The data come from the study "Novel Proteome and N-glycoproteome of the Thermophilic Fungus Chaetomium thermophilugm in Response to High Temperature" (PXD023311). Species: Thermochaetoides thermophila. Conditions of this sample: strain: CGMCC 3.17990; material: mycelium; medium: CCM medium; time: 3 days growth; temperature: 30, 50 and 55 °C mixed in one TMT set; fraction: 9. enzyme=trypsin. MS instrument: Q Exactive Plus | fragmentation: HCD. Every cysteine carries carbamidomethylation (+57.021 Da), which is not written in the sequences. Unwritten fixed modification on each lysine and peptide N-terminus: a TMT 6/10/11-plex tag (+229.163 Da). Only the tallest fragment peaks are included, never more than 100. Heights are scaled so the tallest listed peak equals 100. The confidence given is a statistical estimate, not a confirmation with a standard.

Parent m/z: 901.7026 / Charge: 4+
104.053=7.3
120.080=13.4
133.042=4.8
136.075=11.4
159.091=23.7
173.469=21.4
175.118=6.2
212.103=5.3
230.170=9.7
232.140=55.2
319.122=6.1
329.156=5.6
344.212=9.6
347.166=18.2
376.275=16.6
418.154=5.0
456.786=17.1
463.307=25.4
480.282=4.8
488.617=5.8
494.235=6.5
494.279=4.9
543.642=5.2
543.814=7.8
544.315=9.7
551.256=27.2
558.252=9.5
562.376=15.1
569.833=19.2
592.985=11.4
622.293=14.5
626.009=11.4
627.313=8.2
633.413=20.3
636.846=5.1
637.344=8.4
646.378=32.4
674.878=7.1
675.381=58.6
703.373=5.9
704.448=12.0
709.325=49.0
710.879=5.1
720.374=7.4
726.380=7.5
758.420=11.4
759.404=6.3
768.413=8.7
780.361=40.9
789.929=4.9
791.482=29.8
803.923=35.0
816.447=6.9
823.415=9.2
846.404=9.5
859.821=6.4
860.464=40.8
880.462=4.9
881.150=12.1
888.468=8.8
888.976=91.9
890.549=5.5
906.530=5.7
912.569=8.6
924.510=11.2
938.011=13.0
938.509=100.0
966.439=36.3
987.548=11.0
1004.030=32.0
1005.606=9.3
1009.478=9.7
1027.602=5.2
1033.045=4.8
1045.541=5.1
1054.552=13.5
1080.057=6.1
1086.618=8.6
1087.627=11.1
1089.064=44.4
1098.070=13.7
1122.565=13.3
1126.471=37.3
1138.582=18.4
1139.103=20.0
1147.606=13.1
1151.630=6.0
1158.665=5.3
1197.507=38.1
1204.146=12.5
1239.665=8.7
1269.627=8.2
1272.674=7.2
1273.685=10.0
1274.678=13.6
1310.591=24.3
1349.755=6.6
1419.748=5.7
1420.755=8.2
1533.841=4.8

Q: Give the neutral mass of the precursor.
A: Multiplying (m/z − 1.00728) by 4 gives a neutral mass of 3602.781 Da.

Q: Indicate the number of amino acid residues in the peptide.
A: 29 amino acid residues.

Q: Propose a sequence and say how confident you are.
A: NPNKPEPNPCLGVMTSVLACWASAGFN[+0.9840]GR, 99%

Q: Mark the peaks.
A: 104.053 is imm M, 120.080 is imm F, 133.042 is imm C(cam), 159.091 is imm W, 175.118 is y1, 212.103 is int(PN), 230.170 is intact tag, 232.140 is y2, 329.156 is y3-H2O, 344.212 is b1, 347.166 is y3, 418.154 is int(ACW), 456.786 is b4++, 494.235 is y4, 551.256 is y5, 569.833 is b6++, 622.293 is y6, 675.381 is b8++, 709.325 is y7, 780.361 is y8, 803.923 is b10++, 860.464 is b11++, 880.462 is b12-NH3++, 888.976 is b12++, 912.569 is b4, 938.509 is b13++, 966.439 is y9, 1004.030 is b14++, 1045.541 is b15-H2O++, 1054.552 is b15++, 1089.064 is b16-H2O++, 1098.070 is b16++, 1126.471 is y10, 1147.606 is b17++, 1197.507 is y11, 1204.146 is b18++, 1239.665 is b19++, 1310.591 is y12, 1349.755 is b8

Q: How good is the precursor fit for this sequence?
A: Calculated m/z 901.7032 implies an error of -0.7 ppm.

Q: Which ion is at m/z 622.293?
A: The peak at m/z 622.293 is assigned to y6, which represents the last 6 residues (AGFNGR), charge 1+.